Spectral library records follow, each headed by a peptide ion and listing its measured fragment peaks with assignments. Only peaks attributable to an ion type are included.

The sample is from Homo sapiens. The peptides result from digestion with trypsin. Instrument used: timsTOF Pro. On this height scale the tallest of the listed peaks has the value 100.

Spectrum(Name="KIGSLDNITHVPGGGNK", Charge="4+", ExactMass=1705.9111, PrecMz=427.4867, ions=[(239.115, 7, "internal-TH"), (265.136, 3, "y6 2+"), (299.208, 3, "b3"), (334.190, 4, "internal-HVP"), (338.183, 13, "internal-THV"), (352.200, 7, "internal-ITH"), (358.244, 6, "a4"), (368.230, 7, "b4-H2O"), (375.200, 10, "y4"), (383.167, 4, "internal-PGGGN"), (383.206, 5, "y8 2+"), (386.244, 13, "b4"), (415.189, 3, "y5-NH3"), (432.222, 24, "y5"), (433.729, 11, "y9 2+"), (451.265, 3, "internal-ITHV"), (471.329, 8, "a5"), (481.313, 7, "b5-H2O"), (490.269, 3, "y10 2+"), (499.324, 13, "b5"), (529.274, 100, "y6"), (547.290, 4, "y11 2+"), (596.300, 3, "y12-NH3 2+"), (596.342, 3, "b6-H2O"), (604.806, 3, "y12 2+"), (614.349, 19, "b6"), (628.342, 25, "y7"), (710.382, 4, "b7-H2O"), (711.373, 8, "b7-NH3"), (728.394, 16, "b7"), (765.404, 10, "y8"), (866.444, 6, "y9"), (925.503, 3, "b9-NH3"), (942.518, 3, "b9")])
Confidence: 99%

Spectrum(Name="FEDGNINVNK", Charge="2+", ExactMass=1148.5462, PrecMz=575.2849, ions=[(244.129, 9, "y2-NH3"), (249.123, 23, "a2"), (261.157, 11, "y2"), (277.123, 5, "b2"), (287.099, 10, "internal-DGN"), (360.229, 15, "y3"), (392.148, 10, "b3"), (400.186, 6, "internal-DGNI"), (457.237, 6, "y4-NH3"), (474.269, 40, "y4"), (546.186, 4, "b5-NH3"), (563.216, 6, "b5"), (701.391, 13, "y6"), (758.414, 38, "y7"), (855.428, 5, "y8-H2O"), (856.402, 20, "y8-NH3"), (873.442, 100, "y8"), (984.473, 12, "y9-H2O"), (1002.486, 42, "y9")])
Confidence: 99%